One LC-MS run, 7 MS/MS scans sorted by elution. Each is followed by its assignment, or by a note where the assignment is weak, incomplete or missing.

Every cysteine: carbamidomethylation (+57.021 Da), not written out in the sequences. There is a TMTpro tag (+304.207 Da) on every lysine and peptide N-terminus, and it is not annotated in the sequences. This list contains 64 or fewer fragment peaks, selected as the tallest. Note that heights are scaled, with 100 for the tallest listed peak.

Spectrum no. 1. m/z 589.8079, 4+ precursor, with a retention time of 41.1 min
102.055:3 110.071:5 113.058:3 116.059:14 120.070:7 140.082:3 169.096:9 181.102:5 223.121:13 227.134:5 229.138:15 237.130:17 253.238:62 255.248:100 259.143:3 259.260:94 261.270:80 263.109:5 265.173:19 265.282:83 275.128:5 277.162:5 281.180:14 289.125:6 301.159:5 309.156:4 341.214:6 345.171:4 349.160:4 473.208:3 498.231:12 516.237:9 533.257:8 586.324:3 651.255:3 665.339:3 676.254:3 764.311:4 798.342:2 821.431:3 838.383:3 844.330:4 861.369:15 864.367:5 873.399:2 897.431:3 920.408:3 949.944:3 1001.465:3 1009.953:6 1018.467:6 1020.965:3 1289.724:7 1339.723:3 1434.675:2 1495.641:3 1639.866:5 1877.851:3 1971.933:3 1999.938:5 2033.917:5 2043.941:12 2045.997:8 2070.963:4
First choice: SEKEEAGRPACPTCR (prob. 0.65)
Annotated peaks:
102.055 → E immonium
533.257 → y4
676.254 → y5-NH3
764.311 → y6
844.330 → y7-NH3
861.369 → y7
1339.723 → b7

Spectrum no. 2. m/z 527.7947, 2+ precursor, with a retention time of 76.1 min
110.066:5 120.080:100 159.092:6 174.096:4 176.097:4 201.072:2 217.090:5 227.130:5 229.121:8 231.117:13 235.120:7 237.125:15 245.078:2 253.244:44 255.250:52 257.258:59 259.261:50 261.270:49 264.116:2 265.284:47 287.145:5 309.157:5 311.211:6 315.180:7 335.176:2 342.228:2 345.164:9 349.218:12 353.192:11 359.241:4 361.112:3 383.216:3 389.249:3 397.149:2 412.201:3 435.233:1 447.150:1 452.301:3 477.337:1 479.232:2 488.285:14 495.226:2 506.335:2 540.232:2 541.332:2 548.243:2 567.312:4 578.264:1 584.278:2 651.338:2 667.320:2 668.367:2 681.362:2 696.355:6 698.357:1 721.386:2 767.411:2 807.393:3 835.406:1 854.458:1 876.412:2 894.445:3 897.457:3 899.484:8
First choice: unassigned

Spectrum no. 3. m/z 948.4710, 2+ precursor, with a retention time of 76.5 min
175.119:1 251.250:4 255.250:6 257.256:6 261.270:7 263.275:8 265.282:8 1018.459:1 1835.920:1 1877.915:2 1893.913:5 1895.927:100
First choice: CTALQPDQESGMVR (prob. 0.60)
Annotated peaks:
175.119 → y1
1018.459 → y9
1895.927 → precursor

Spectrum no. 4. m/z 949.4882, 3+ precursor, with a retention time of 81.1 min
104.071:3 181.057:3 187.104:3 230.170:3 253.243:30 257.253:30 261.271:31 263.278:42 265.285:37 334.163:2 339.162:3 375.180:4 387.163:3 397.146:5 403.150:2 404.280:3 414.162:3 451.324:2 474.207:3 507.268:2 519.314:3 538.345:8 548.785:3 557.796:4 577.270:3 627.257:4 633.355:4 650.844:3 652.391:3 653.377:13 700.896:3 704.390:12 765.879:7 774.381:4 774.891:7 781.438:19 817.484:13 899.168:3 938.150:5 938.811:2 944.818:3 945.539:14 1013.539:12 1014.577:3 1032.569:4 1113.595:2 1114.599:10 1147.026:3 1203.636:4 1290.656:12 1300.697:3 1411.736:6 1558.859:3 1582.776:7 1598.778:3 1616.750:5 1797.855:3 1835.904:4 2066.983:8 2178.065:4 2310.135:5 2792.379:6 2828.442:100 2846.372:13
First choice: no confident match

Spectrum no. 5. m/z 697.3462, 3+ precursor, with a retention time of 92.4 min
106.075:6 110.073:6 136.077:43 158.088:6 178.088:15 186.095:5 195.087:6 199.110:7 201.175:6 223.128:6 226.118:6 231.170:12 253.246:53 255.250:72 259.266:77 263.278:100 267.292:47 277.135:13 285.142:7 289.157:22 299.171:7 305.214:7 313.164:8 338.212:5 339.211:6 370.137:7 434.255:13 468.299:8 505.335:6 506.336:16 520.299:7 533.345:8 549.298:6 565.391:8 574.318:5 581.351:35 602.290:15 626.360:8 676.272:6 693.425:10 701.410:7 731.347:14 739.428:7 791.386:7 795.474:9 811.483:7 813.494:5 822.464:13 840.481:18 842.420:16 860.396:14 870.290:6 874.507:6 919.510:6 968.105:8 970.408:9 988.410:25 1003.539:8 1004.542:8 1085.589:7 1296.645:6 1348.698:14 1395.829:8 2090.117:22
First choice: YLTGTYVQEESPEGGR (prob. 0.65)
Annotated peaks:
136.077 → Y immonium
289.157 → y3
305.214 → intact tag
581.351 → b2
602.290 → y6
739.428 → b4
822.464 → b5-H2O
840.481 → b5
970.408 → y9-H2O
1003.539 → b6
1004.542 → b6+i

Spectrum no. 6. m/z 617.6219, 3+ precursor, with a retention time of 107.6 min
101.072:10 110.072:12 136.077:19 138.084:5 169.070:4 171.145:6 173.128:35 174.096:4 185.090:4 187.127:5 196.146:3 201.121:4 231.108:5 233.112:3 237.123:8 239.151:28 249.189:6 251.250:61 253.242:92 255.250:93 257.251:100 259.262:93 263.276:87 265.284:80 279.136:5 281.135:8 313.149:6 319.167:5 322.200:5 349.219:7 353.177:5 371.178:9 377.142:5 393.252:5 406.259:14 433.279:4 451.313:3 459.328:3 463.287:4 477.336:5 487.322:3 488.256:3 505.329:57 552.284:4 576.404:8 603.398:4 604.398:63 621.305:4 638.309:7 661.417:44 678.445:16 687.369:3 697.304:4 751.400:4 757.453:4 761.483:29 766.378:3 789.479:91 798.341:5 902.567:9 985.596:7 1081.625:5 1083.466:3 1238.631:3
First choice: not identified

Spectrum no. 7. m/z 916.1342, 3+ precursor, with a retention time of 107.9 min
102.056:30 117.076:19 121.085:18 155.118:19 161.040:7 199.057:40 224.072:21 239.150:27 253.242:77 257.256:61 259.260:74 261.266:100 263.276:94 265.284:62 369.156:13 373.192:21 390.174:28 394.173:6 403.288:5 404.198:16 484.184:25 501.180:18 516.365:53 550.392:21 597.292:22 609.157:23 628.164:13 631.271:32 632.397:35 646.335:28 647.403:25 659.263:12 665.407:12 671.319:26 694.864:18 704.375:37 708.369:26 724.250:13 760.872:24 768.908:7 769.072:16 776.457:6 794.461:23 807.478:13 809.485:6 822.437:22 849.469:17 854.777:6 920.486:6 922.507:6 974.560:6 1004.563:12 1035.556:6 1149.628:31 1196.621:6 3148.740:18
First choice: VINQENFQQMCQQEDVK (prob. 0.70)
Annotated peaks:
102.056 → E immonium
550.392 → y2
597.292 → y7-NH3(2+)
647.403 → y3-H2O
665.407 → y3
671.319 → y8(2+)
776.457 → y4-H2O
794.461 → y4
922.507 → y5
1149.628 → b7

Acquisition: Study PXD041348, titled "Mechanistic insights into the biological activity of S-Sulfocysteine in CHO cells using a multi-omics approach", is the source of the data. The biological material was derived from Cricetulus griseus. The proteins were cleaved with trypsin. Spectra were acquired on timsTOF Pro.